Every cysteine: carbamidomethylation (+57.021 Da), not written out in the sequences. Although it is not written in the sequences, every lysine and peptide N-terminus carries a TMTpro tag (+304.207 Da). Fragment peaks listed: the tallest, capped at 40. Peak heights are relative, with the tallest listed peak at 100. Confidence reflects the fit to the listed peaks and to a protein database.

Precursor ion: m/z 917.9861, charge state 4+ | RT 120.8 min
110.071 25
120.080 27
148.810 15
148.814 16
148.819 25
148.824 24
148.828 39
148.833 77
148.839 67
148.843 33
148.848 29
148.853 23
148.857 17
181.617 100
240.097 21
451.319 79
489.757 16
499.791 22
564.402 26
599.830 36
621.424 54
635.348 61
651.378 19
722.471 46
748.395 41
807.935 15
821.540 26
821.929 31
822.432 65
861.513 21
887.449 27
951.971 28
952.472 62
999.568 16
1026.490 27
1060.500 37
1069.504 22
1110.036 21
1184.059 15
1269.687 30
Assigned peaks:
* 451.319 = y1
* 564.402 = y2
* 621.424 = y3
* 722.471 = y4
* 821.540 = y5
* 651.378 = b3
* 861.513 = b5
* 499.791 = b6^2
* 599.830 = b8^2
* 1269.687 = b9
* 635.348 = b9^2
* 748.395 = b11^2
* 821.929 = b12^2
* 887.449 = b13^2
* 951.971 = b14^2
* 1060.500 = b16-17^2
* 110.071 = imm H
* 120.080 = imm F
* 952.472 = b14^2 iso1
Peptide call: QFAPIHAEAPEFMEM[Oxidation]SVEQEILVTGIK 98%
Formula: C153[13C]14H264N34[15N]4O49S2; Monoisotopic mass: 3667.9127 Da; Share of listed intensity explained: 50%; Bond coverage: 14 of 26; From protein: ATP synthase F(1) complex subunit beta, mitochondrial (ATP5F1B, P06576); Protein positions: 162-188; Organism: Homo sapiens; Precursor neutral mass: 3667.915 Da; Order taken from the database: Q1-A3, P4-I5, A7-E8, P10-E11, M15-L22

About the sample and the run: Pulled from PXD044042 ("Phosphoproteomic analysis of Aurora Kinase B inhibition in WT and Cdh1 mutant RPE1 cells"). The sample under study is from Homo sapiens. Conditions of this sample: strain: RPE1; material: cells; tmt mix: wild type and Cdh1 mutant, barasertib and untreated. Protease used: trypsin. MS/MS on Orbitrap Eclipse, fragmentation by HCD.